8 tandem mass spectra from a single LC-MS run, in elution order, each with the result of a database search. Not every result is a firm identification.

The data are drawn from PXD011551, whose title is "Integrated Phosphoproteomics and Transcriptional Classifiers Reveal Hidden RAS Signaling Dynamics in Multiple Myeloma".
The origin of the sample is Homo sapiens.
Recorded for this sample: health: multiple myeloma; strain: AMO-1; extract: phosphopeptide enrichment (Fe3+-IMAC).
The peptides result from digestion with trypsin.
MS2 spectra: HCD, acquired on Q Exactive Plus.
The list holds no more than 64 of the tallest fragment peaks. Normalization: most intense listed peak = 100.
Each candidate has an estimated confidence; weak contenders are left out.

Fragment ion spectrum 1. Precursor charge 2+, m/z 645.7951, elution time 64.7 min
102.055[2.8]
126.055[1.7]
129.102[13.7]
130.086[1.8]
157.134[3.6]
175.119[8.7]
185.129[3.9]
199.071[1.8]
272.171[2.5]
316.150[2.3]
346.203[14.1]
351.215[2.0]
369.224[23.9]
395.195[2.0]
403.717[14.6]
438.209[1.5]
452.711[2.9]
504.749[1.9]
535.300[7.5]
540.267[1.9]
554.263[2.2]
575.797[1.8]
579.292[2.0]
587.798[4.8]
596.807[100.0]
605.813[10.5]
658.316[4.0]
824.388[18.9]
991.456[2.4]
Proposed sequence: LASDDRPS[Phospho]PPR (0.99)
Elemental formula: C50H84N17O21P
Theoretical neutral mass: 1289.5765 Da
Cleavages seen: 6 of 10
Taxon: Homo sapiens
Peak identities: 157.13 is a2; 175.12 is y1; 185.13 is b2; 272.17 is y2; 346.20 is y6-H3PO4++; 351.22 is y3-H2O; 369.22 is y3; 395.20 is y6++; 403.72 is y7-H3PO4++; 504.75 is y9-H3PO4++; 535.30 is y5-H3PO4; 540.27 is y10-H3PO4++; 596.81 is parent-H3PO4++; 658.32 is b6; 824.39 is b8-H3PO4

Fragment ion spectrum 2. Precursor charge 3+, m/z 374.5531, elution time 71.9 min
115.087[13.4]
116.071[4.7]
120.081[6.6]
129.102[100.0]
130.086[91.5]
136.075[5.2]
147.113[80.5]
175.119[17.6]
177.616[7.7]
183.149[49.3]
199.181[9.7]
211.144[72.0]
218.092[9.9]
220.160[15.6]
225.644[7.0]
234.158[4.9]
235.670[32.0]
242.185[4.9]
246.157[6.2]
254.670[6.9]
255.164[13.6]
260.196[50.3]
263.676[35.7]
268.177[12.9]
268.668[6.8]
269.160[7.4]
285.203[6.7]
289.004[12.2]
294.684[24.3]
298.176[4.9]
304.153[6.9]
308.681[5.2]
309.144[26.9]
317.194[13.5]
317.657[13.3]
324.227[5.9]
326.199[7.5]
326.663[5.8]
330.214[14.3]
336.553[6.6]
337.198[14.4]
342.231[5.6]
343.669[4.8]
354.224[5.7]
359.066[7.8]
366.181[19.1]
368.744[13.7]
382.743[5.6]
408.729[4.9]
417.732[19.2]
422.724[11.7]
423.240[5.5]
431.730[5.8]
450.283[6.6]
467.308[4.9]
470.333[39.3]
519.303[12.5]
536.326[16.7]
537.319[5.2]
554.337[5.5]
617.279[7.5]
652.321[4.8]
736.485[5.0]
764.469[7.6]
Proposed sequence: KRS[Phospho]LSPLIK (0.90); alternatively KRSLS[Phospho]PLIK (0.10)
The peaks do not settle the modification site.
Elemental formula: C47H89N14O15P
Theoretical neutral mass: 1120.6369 Da
Cleavages seen: 4 of 8
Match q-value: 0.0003
Taxon: Homo sapiens
Peak identities, taking the likeliest candidate: 129.10 is y1-H2O; 130.09 is y1-NH3; 147.11 is y1; 177.62 is b3-H3PO4++; 183.15 is int PL-CO; 211.14 is int PL; 218.09 is b3-NH3++; 234.16 is b4-H3PO4++; 235.67 is y4++; 242.19 is y2-H2O; 260.20 is y2; 268.18 is b2-NH3; 285.20 is b2; 298.18 is int LSP; 317.66 is b5-H2O++; 324.23 is int PLI; 326.20 is b6-H3PO4++; 326.66 is b5++; 354.22 is b3-H3PO4; 366.18 is b6-H2O++; 382.74 is b7-H3PO4++; 422.72 is b7-H2O++; 431.73 is b7++; 467.31 is b4-H3PO4; 470.33 is y4; 554.34 is b5-H3PO4; 652.32 is b5

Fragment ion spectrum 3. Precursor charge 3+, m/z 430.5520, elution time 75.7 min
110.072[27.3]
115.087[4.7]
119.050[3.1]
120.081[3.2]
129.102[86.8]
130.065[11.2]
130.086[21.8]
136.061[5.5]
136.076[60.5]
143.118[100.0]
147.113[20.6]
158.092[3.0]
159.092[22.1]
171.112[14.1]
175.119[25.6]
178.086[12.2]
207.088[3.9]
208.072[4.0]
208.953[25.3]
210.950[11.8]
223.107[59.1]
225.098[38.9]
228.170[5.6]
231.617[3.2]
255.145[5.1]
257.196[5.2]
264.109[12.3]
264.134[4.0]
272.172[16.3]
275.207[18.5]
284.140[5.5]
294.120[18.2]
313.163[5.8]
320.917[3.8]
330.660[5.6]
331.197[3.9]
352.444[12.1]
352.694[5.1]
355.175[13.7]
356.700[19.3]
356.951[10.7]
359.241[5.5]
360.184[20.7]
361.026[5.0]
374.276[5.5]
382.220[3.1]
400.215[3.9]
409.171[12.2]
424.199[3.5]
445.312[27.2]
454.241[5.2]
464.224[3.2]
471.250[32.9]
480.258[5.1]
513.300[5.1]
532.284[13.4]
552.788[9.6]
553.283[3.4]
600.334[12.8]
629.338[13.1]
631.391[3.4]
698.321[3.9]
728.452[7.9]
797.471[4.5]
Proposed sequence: GLSHS[Phospho]PWAVKK (0.90); alternatively GLS[Phospho]HSPWAVKK (0.10)
The peaks do not settle the modification site.
Elemental formula: C56H89N16O17P
Theoretical neutral mass: 1288.6329 Da
Cleavages seen: 6 of 10
Taxon: Homo sapiens
Peak identities, taking the likeliest candidate: 110.07 is imm H; 129.10 is y1-H2O; 130.09 is y1-NH3; 143.12 is a2; 147.11 is y1; 159.09 is imm W; 171.11 is b2; 257.20 is y2-H2O; 275.21 is y2; 355.18 is int PWA; 374.28 is y3; 445.31 is y4; 454.24 is int PWAV; 464.22 is b5-H3PO4; 631.39 is y5; 797.47 is y7-H3PO4

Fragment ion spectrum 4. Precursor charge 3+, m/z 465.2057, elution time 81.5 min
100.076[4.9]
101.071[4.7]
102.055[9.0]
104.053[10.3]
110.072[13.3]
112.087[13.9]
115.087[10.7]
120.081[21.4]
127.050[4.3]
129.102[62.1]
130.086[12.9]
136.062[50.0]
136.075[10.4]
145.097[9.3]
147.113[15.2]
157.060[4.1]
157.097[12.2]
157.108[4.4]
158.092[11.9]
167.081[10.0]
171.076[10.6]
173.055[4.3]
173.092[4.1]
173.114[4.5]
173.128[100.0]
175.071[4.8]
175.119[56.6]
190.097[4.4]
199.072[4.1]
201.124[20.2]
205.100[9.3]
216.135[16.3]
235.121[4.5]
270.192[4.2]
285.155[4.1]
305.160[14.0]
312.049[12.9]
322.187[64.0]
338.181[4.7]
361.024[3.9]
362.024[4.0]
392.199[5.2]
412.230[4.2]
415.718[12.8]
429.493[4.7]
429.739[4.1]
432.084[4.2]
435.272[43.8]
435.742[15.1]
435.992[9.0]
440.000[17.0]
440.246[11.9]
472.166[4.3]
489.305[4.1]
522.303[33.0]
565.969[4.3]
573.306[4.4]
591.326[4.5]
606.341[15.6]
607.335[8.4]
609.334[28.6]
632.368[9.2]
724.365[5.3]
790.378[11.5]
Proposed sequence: SKS[Phospho]ETGDSSIFR (0.65); alternatively SKSET[Phospho]GDSSIFR (0.25)
The peaks do not settle the modification site.
Taxon: Homo sapiens
Peak identities, taking the likeliest candidate: 102.06 is imm E; 112.09 is imm R-NH3; 120.08 is imm F; 157.11 is y1-H2O; 158.09 is y1-NH3; 175.12 is y1; 216.14 is b2; 285.16 is b3-H3PO4; 305.16 is y2-NH3; 322.19 is y2; 435.27 is y3; 522.30 is y4; 591.33 is y5-H2O; 609.33 is y5; 724.37 is y6

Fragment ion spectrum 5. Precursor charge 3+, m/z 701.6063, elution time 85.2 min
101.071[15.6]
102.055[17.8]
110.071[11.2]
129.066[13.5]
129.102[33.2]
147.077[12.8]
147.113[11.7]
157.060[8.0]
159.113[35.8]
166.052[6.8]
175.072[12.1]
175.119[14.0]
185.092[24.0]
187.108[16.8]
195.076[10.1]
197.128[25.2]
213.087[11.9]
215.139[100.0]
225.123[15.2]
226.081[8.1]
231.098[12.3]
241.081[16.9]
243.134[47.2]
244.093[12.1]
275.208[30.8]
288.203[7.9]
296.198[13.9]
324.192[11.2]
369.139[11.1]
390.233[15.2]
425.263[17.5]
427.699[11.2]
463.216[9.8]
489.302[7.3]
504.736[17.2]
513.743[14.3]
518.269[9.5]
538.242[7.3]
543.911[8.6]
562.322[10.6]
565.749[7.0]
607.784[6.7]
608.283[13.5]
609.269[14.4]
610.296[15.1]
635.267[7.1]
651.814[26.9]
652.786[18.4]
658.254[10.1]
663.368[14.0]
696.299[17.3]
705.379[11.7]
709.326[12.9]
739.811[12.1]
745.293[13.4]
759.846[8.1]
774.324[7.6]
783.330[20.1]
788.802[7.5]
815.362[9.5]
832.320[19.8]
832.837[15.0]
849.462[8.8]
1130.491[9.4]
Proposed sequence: ELVSSSSS[Phospho]GS[Phospho]DSDSEVDKK (0.30); alternatively ELVSSSSSGS[Phospho]DS[Phospho]DSEVDKK (0.25); alternatively ELVSSSSS[Phospho]GSDS[Phospho]DSEVDKK (0.20)
The peaks do not settle the modification site.
Peak identities, taking the likeliest candidate: 102.06 is a1; 129.10 is y1-H2O; 147.11 is y1; 187.11 is y3-NH3++; 215.14 is a2; 225.12 is b2-H2O; 243.13 is b2; 275.21 is y2; 324.19 is b3-H2O; 390.23 is y3; 489.30 is y4; 658.25 is y12-H3PO4++; 705.38 is y6; 745.29 is y14-H3PO4++; 788.80 is y15-H3PO4++; 832.32 is y16-H3PO4++

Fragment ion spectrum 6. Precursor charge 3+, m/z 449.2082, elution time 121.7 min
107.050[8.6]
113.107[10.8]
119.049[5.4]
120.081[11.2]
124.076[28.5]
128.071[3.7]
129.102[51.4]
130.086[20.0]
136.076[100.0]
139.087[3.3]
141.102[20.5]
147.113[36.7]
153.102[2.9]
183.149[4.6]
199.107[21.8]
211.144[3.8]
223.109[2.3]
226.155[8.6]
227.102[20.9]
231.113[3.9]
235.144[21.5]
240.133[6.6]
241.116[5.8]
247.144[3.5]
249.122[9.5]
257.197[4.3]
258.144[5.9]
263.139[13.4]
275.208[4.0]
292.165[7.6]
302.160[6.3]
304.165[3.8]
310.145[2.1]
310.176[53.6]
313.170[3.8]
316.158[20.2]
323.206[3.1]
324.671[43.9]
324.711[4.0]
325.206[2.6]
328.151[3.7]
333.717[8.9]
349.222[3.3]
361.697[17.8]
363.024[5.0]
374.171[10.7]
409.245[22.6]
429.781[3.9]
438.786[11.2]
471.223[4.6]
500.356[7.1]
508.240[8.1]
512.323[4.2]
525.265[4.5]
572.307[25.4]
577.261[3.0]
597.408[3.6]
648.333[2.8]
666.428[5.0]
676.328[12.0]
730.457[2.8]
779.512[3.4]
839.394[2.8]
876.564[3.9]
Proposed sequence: KESYS[Phospho]VYVYK (0.98)
Elemental formula: C60H89N12O21P
Theoretical neutral mass: 1344.6003 Da
Cleavages seen: 6 of 9
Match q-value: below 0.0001
Peak identities: 129.10 is y1-H2O; 130.09 is y1-NH3; 136.08 is imm Y; 147.11 is y1; 240.13 is b2-H2O; 241.12 is b2-NH3; 258.14 is b2; 292.17 is y2-H2O; 310.18 is y2; 328.15 is b3-NH3; 409.25 is y3; 508.24 is b4; 572.31 is y4; 577.26 is b5-H3PO4; 676.33 is b6-H3PO4; 839.39 is b7-H3PO4

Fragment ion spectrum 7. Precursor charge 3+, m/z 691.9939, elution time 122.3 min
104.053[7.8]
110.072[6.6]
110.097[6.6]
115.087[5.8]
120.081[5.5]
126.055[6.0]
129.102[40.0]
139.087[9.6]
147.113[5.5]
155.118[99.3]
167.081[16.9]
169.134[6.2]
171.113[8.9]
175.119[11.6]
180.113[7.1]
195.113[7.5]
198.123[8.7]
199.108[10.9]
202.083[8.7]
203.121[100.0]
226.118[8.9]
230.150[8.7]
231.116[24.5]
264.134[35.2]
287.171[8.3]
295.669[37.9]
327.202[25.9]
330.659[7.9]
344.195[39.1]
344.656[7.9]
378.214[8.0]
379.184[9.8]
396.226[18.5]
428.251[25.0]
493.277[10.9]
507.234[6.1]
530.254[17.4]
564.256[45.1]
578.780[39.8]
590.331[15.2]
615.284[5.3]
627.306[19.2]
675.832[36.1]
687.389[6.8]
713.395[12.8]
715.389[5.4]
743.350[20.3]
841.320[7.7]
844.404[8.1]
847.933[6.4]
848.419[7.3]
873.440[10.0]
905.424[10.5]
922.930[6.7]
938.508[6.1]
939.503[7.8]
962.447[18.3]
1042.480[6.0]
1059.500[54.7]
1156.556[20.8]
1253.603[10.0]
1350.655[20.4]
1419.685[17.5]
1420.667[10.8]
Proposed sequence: VMPTKS[Phospho]PPPPGGGNLGMNSR (0.80); alternatively VMPT[Phospho]KSPPPPGGGNLGMNSR (0.20)
The peaks do not settle the modification site.
Taxon: Homo sapiens
Peak identities, taking the likeliest candidate: 104.05 is imm M; 171.11 is int LG; 175.12 is y1; 195.11 is int PP; 199.11 is int PT; 202.08 is int NS; 203.12 is a2; 230.15 is int TK; 231.12 is b2; 327.20 is int PTK; 330.66 is y6-NH3++; 507.23 is y4; 530.25 is y11++; 564.26 is y5; 578.78 is y12++; 627.31 is y13++; 675.83 is y14++; 873.44 is y18-H3PO4++; 905.42 is y9; 962.45 is y10; 1042.48 is y11-NH3; 1059.50 is y11; 1156.56 is y12; 1253.60 is y13; 1350.66 is y14; 1419.69 is y15-H3PO4

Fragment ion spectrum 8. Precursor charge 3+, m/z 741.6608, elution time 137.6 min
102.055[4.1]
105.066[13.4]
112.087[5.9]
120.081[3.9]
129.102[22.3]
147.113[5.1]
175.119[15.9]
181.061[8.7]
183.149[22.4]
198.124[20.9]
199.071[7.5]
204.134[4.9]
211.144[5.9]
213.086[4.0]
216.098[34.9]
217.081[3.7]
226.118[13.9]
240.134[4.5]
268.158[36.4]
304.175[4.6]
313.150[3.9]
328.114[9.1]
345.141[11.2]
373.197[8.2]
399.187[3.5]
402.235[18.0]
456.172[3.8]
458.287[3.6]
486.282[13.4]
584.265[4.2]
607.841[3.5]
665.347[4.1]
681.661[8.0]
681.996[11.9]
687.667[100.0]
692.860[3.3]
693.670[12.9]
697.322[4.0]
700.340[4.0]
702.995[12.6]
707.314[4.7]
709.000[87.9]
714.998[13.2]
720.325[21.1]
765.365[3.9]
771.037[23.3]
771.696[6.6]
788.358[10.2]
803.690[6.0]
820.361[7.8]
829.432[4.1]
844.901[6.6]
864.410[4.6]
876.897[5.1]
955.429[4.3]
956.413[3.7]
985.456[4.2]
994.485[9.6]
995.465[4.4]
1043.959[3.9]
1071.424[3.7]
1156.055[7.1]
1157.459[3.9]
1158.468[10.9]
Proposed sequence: RFS[Phospho]IPESGQGGTEM[Oxidation]DGFRR (0.90)
Elemental formula: C89H140N29O34PS
Theoretical neutral mass: 2221.9576 Da
Cleavages seen: 7 of 18
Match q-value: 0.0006
Taxon: Homo sapiens
Peak identities: 102.06 is imm E; 112.09 is imm R-NH3; 120.08 is imm F; 175.12 is y1; 216.10 is int GGT; 268.16 is y4++; 304.18 is b2; 345.14 is int GGTE; 373.20 is b3-H3PO4; 399.19 is y6++; 486.28 is b4-H3PO4; 584.27 is b4; 707.31 is y13++; 709.00 is parent-H3PO4+++; 720.33 is parent-CH4SO+++; 788.36 is y15-CH4SO++; 820.36 is y15++; 844.90 is y16-CH4SO++; 876.90 is y16++